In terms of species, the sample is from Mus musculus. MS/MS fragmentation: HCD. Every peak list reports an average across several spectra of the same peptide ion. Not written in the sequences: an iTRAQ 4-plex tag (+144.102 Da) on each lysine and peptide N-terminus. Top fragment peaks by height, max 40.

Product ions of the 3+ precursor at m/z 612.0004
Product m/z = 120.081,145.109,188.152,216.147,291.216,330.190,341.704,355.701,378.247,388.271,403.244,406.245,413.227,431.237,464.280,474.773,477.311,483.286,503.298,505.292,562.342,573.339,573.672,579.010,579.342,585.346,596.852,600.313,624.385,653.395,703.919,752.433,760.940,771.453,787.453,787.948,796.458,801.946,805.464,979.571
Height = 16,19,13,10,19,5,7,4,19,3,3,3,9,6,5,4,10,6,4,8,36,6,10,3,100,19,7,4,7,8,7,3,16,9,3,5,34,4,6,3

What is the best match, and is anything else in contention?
{"ANTLS(+79.97)PVRFFVSK": "firm, 99%"}

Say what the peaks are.
immonium F (120.081) | tag ion (145.109) | a1 (188.152) | b1 (216.147) | y1 (291.216) | b2 (330.190) | y2 (378.247) | a3 (403.244) | b3-H2O (413.227) | b3 (431.237) | y6++ (464.280) | y3 (477.311) | b8-H3PO4++ (483.286) | y8++ (562.342) | precursor-H3PO4+++ (579.342) | y9-H3PO4++ (596.852) | y4 (624.385) | y10-H3PO4++ (653.395) | y11-H3PO4++ (703.919) | y12-H3PO4++ (760.940) | y5 (771.453)

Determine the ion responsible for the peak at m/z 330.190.
m/z 330.190, ion b2, the first 2 residues (AN), charge 1+.

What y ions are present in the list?
y1, y2, y3, y4, y5, y6 and y8.

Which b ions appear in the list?
b1, b2 and b3.